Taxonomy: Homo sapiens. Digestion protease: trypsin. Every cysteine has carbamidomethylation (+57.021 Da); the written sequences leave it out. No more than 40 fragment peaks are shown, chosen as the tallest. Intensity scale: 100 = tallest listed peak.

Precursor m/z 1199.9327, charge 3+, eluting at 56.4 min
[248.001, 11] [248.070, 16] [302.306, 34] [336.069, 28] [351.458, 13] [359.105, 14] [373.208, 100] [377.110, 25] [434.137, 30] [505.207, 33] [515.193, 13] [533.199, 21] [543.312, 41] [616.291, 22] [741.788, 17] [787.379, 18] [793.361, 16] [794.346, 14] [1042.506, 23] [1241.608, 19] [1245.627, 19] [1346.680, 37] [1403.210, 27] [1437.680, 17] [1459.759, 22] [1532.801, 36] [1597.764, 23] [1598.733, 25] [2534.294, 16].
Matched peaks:
m/z 373.208: y3
m/z 543.312: y5
m/z 1346.680: y24²⁺
m/z 505.207: a5
m/z 434.137: b4
m/z 1403.210: y25²⁺
m/z 1598.733: y14
m/z 377.110: b3
m/z 1459.759: y26²⁺
m/z 533.199: b5
m/z 1245.627: y22²⁺
m/z 787.379: y7
m/z 793.361: b7
m/z 248.070: b2
m/z 359.105: b3-H2O
m/z 515.193: b5-H2O
Sequences that fit:
1. CSEGVFLLTTTPRPVIVEPLEQ[+0.9840]LDDEDGLPEK, probability 0.75